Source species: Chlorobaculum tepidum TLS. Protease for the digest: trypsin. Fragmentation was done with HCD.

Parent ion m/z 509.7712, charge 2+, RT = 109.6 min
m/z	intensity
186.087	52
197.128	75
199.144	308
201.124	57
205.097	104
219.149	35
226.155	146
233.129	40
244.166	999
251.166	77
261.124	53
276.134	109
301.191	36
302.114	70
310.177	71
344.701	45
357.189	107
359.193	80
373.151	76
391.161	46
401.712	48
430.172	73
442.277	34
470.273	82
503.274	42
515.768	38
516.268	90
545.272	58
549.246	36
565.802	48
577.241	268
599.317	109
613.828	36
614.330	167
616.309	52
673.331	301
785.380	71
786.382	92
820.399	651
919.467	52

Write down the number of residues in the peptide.
A total of 9 residues.

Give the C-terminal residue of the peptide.
Lysine, K.

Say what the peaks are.
b2 (199.144) | int FG (205.097) | y2-H2O (226.155) | y2 (244.166) | int FGA (276.134) | int WD (302.114) | y3 (359.193) | int AWD (373.151) | int GAWD (430.172) | y4 (545.272) | y5 (616.309) | y6 (673.331) | y7 (820.399) | y8 (919.467)

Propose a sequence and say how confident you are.
1. VVFGAWDPK | firm, 99%

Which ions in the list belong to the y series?
y2, y3, y4, y5, y6, y7 and y8.